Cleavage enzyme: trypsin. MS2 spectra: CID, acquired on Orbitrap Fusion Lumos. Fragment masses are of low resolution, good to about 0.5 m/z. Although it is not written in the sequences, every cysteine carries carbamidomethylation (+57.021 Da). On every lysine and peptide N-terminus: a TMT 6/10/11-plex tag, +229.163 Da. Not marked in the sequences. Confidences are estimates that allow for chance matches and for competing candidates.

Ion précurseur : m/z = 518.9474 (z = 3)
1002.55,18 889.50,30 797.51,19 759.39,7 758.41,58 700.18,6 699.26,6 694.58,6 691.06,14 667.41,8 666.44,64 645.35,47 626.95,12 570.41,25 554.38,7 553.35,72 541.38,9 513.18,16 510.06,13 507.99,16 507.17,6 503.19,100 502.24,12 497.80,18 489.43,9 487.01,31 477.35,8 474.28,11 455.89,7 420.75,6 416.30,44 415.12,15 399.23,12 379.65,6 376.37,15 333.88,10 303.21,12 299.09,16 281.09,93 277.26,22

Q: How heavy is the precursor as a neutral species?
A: From (m/z − 1.00728) × 3 we get 1553.820 Da.

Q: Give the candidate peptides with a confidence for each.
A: EDGNLMLHLQR [high]

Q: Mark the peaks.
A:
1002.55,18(b7) 889.50,30(b6) 797.51,19(y6) 759.39,7(b5 iso1) 758.41,58(b5) 700.18,6(?) 699.26,6(?) 694.58,6(?) 691.06,14(b10(2+)) 667.41,8(y5 iso1) 666.44,64(y5) 645.35,47(b4) 626.95,12(b9(2+)) 570.41,25(b8(2+)) 554.38,7(y4 iso1) 553.35,72(y4) 541.38,9(y9(2+)) 513.18,16(?) 510.06,13(?) 507.99,16(?) 507.17,6(?) 503.19,100(a3) 502.24,12(b7(2+)) 497.80,18(?) 489.43,9(?) 487.01,31(?) 477.35,8(?) 474.28,11(b2) 455.89,7(y7(2+)) 420.75,6(?) 416.30,44(y3) 415.12,15(?) 399.23,12(y6(2+) or y3-NH3) 379.65,6(b5(2+)) 376.37,15(?) 333.88,10(y5(2+)) 303.21,12(y2) 299.09,16(?) 281.09,93(?) 277.26,22(y4(2+))

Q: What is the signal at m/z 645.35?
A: The annotation at m/z 645.35 is b4, which stands for the first 4 residues (EDGN), charge 1+.

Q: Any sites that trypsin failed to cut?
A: Zero missed sites.

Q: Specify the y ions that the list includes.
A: y2, y3, y4, y5, y6, y7 and y9.

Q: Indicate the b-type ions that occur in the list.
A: b2, b4, b5, b6, b7, b8, b9 and b10.